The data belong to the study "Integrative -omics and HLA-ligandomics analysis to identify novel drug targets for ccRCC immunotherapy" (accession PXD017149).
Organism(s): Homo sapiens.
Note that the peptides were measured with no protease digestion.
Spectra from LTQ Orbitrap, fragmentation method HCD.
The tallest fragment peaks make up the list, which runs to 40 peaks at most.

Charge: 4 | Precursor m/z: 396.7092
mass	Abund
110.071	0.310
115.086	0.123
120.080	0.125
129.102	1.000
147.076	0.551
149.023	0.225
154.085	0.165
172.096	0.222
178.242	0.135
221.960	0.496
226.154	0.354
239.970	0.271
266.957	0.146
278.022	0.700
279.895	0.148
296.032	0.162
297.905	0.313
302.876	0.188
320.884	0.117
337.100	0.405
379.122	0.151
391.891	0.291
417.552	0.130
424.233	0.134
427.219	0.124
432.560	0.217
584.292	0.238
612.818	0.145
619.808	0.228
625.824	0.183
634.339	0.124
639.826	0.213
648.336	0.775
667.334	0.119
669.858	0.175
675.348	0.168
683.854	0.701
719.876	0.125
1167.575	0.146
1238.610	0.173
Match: KPKTNMKHMAGAAAAG
Match confidence: fairly high
Modifications: none; Cleavages seen: 5 of 15; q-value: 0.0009; Measured neutral mass: 1582.808 Da; Order taken from the database: K1-P2, K3-G11, A15-G16
Annotated peaks:
648.34 b12++
683.85 b13++
147.08 y2+
226.15 b2+
110.07 Imm-H
432.56 b12+++
639.83 b12-NH3++
675.35 b13-NH3++
612.82 b11++